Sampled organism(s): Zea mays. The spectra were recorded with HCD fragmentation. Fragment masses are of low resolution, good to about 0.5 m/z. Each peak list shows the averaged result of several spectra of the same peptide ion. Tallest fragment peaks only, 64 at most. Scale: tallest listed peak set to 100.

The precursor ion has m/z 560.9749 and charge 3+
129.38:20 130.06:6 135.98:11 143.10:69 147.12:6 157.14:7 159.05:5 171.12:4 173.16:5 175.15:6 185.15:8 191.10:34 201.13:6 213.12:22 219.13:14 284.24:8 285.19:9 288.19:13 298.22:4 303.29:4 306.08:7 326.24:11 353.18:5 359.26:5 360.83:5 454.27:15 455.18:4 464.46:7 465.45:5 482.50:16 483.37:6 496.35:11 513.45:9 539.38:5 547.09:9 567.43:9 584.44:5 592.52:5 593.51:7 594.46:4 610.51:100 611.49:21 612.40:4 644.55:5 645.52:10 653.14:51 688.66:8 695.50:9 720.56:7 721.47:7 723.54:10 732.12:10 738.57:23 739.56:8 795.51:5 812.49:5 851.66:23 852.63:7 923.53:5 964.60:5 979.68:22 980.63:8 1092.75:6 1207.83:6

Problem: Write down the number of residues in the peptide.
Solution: It contains 15 residues.

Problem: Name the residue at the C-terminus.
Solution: Lysine (K).

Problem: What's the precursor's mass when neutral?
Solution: Evaluating 3 × (m/z − 1.00728) gives 1679.903 Da.

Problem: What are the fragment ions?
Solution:
- 147.12: y1+
- 191.10: a2+
- 201.13: b2-H2O+
- 219.13: b2+
- 288.19: b3-H2O+
- 303.29: y2+
- 359.26: b4-H2O+
- 496.35: y4-NH3+
- 513.45: y4+
- 547.09: y9++
- 592.52: y5-H2O+
- 593.51: y5-NH3+
- 610.51: y5+
- 611.49: y5+ M+1
- 653.14: y11++
- 688.66: y12++
- 720.56: y6-H2O+
- 732.12: y13++
- 738.57: y6+
- 739.56: y6+ M+1
- 812.49: b8-H2O+
- 851.66: y7+
- 852.63: y7+ M+1
- 979.68: y8+
- 980.63: y8+ M+1
- 1092.75: y9+
- 1207.83: y10+

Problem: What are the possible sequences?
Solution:
  SMSAPDIQLQPPIRK: confident, 99%

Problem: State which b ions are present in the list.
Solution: b2.